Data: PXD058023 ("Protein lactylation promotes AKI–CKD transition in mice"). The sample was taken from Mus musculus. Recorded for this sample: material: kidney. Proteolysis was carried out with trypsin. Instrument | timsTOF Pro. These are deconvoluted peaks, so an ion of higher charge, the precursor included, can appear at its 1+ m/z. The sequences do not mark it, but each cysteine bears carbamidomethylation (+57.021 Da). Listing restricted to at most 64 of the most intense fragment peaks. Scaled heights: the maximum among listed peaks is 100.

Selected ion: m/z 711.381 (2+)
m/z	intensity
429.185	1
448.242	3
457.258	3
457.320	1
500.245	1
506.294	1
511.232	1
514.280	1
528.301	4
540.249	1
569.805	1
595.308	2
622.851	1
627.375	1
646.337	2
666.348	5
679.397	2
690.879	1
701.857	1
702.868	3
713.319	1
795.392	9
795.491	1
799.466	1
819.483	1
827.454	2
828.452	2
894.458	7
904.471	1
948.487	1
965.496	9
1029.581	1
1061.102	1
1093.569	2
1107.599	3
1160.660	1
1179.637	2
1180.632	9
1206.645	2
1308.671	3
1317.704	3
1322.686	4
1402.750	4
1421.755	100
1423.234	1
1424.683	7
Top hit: LEK(+86.04)AVEAFETAK - high
Modifications: hydroxyisobutyrylation on K3; Chemical formula: C64H104N14O22; Bonds covered: 8 of 11; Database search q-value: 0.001; Protein match: Sorbitol dehydrogenase (Sord, Q64442); Residues: 328-339; Measured neutral mass: 1420.747 Da; Specificity: one end was not made by the enzyme; Residues whose order the peaks leave open: E9-K12
Peak labels: {"y4": 448.24, "b4": 528.30, "y5": 595.31, "b5": 627.38, "y6": 666.35, "precursor-NH3(2+)": 702.87, "y7": 795.39, "b7": 827.45, "y8": 894.46, "y9": 965.50, "y10": 1179.64, "y11": 1308.67, "precursor": 1421.76}